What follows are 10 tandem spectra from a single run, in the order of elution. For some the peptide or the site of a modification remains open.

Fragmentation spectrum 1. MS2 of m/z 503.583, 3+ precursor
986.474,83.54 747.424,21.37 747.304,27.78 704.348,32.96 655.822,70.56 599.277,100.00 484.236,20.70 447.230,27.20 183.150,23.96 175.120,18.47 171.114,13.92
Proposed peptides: {"TPLTEAVAAADSQGR + a sodium ion in place of a proton (+21.982 Da) (site open)": 0.40}
Fragment ions: a2 (171.11); y1 (175.12); y4 (447.23); y10++ (484.24); y12++ (599.28); y13++ (655.82); y14++ (704.35)

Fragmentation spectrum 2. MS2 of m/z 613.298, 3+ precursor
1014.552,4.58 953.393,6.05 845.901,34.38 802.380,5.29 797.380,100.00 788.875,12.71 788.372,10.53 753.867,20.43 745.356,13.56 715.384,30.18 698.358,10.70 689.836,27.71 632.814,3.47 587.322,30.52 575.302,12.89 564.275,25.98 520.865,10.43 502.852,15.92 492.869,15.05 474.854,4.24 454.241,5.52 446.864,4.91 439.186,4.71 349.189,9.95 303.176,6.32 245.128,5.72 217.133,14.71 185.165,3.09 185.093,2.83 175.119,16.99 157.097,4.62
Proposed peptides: {"FPSQNDLEAVQGNIQR plus a sodium ion in place of a proton (+21.982 Da), site not determined": 0.90}
Fragment ions: int PS-CO (157.10); y1 (175.12); int PS (185.09); a2 (217.13); b2 (245.13); y2 (303.18); y15+++ (564.28); y10++ (575.30); y5 (587.32); y11++ (632.81); y12++ (689.84); y6-NH3 (698.36); y6 (715.38); y13-NH3++ (745.36); y13++ (753.87); y14-H2O++ (788.37); y14-NH3++ (788.88); y14++ (797.38); b7 (802.38); y15++ (845.90); b8 (953.39)

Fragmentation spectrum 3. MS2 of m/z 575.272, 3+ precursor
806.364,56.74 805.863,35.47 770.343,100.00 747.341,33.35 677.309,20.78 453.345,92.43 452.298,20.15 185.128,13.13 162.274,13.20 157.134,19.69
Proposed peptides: not identified

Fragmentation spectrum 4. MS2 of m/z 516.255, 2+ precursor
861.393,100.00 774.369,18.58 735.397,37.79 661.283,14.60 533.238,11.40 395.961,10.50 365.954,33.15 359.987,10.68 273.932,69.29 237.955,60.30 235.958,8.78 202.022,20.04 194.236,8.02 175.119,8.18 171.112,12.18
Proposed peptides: {"GISLEQIYS, carrying a sodium ion in place of a proton (+21.982 Da) at an undetermined site": 0.40}
Fragment ions: b2 (171.11); y5 (661.28); y6 (774.37); y7 (861.39)

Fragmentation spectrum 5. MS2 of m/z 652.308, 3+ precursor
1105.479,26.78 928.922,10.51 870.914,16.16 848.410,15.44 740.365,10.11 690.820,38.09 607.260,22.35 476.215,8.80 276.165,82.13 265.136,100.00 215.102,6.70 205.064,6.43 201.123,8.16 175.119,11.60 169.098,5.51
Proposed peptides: {"VDFNVPLNDAGAITDDTR plus a sodium ion in place of a proton (+21.982 Da), site not determined": 0.40}
Fragment ions: y1 (175.12); b2 (215.10); y2 (276.17); b4 (476.22); y5 (607.26); y13++ (690.82); y14++ (740.37); y8 (848.41); y16++ (870.91)

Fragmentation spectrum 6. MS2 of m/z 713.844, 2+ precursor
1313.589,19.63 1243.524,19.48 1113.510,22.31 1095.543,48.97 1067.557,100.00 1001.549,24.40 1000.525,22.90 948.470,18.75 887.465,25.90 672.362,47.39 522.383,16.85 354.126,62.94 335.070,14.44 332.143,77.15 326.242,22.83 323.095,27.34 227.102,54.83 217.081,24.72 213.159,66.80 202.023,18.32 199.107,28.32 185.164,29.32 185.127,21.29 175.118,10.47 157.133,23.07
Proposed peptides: {"LAEGNSIQLFPES, carrying a sodium ion in place of a proton (+21.982 Da) at an undetermined site": 0.40}
Fragment ions: a2 (157.13); b2 (185.13); y2-H2O (217.08); int E(na)GN (323.10); y3 (332.14); b9 (948.47); b10 (1095.54); y12 (1313.59)

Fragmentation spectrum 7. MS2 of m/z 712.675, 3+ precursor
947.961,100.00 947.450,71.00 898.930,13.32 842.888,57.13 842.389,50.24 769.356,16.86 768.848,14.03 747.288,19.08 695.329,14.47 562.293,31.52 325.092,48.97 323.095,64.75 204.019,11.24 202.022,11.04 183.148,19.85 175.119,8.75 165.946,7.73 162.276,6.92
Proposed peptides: {"GGQPLFFGEGTYANLSQTAR and a sodium ion in place of a proton (+21.982 Da), position not fixed by the fragments": 0.40}
Fragment ions: y1 (175.12); y5 (562.29); y14++ (768.85); y14++ iso1 (769.36); y15++ (842.39); y15++ iso1 (842.89); y16++ (898.93); y17++ (947.45)

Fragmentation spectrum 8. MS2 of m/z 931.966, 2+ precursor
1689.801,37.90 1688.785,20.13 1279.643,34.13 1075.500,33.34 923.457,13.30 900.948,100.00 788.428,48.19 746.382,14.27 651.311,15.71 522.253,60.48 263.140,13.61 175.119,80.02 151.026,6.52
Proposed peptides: {"YVSYALLAGDASVLQDR plus a sodium ion in place of a proton (+21.982 Da), site not determined": 0.40}
Fragment ions: y1 (175.12); b2 (263.14); y7 (788.43); precursor-NH3++ (923.46); b10 (1075.50); y12 (1279.64); b16 (1688.79); b16 iso1 (1689.80)

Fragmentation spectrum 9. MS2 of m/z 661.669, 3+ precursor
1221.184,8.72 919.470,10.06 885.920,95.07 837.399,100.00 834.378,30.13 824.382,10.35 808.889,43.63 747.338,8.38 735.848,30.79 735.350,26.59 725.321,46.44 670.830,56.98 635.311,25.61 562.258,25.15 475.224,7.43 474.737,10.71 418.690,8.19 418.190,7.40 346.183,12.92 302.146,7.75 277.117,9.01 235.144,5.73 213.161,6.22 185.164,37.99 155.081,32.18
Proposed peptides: no peptide assigned

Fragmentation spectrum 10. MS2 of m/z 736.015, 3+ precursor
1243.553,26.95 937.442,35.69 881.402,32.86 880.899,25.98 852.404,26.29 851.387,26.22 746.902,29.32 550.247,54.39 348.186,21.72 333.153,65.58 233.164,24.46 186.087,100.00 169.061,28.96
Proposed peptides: {"GQFISTSEIDALAAMVSDSNK and a sodium ion in place of a proton (+21.982 Da), position not fixed by the fragments": 0.40}
Fragment ions: b2-NH3 (169.06); b2 (186.09); b3 (333.15); y3 (348.19); y5 (550.25); y8 (851.39); y17++ (880.90); y17++ iso1 (881.40); y18++ (937.44); y12 (1243.55)

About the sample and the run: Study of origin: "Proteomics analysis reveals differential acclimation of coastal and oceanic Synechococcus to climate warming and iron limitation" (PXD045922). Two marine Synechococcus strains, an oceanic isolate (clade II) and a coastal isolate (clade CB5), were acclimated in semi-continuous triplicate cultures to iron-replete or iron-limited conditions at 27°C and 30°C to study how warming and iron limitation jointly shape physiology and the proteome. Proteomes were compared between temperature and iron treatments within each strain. Recorded for this sample: organism: Synechococcus sp; material: cells; medium: Aquil synthetic seawater. Protein cleavage by trypsin. Data acquired on Q Exactive.